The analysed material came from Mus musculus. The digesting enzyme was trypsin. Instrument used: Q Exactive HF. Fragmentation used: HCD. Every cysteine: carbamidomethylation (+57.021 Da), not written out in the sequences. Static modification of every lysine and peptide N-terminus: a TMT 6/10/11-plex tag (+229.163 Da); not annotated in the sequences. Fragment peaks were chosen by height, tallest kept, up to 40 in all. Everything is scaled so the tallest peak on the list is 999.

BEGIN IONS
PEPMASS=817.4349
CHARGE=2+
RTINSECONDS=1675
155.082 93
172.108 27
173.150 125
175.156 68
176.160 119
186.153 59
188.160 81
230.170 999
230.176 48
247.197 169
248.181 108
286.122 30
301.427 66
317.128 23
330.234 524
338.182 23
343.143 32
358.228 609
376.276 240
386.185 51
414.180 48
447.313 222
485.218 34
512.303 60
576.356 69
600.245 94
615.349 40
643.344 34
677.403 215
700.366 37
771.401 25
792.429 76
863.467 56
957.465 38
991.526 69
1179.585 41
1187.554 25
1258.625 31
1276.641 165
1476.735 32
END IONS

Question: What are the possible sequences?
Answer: QPGMGAADTEAK - firm

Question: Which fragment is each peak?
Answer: y1 at 376.276, y2 at 447.313, y3 at 576.356, y4 at 677.403, y5 at 792.429, y6 at 863.467, y8 at 991.526, y10 at 1179.585, y11 at 1276.641, b1 at 358.228, b3 at 512.303, b4 at 643.344, b5 at 700.366, b6 at 771.401, b8 at 957.465, b10 at 1187.554, y11-H2O at 1258.625, a1 at 330.234, a4 at 615.349, internal PG at 155.082, internal PGM at 286.122, internal GMGA at 317.128, internal PGMG at 343.143, internal PGMGA at 414.180, internal PGMGAA at 485.218, intact tag at 230.170

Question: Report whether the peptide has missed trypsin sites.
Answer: Missed sites: 0.